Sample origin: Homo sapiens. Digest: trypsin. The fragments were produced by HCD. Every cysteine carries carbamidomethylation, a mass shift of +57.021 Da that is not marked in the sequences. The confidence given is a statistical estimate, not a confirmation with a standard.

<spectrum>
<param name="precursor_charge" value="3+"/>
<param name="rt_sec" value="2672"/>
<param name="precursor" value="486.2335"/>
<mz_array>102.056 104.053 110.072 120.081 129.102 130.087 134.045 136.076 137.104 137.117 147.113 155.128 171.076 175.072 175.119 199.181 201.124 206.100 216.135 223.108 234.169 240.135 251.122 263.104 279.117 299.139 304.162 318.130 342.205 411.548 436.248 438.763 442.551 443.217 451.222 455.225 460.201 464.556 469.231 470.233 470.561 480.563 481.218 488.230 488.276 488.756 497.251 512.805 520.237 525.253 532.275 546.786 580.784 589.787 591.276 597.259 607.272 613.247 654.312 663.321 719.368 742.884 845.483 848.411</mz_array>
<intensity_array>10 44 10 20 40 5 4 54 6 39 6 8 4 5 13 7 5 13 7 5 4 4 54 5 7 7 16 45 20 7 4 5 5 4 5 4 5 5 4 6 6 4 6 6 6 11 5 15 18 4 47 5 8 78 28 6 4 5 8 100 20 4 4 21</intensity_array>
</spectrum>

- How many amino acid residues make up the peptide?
  Peptide length = 12 residues.

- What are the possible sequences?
  1. MFDSKEKASEER (0.99)

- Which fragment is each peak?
  y11 2+	663.32
y10 2+	589.79
a2	251.12
y9 2+	532.28
imm(M)	104.05
y5	591.28
y7	848.41
y6	719.37
imm(F)	120.08
y4	520.24
y2	304.16
y1	175.12
y8 2+	488.76
imm(E)	102.06
y11-H2O 2+	654.31
y10-H2O 2+	580.78
b2	279.12
int. SK	216.14
int. FD	263.10
y11 3+	442.55
int. DSKE	460.20
b8 2+	469.23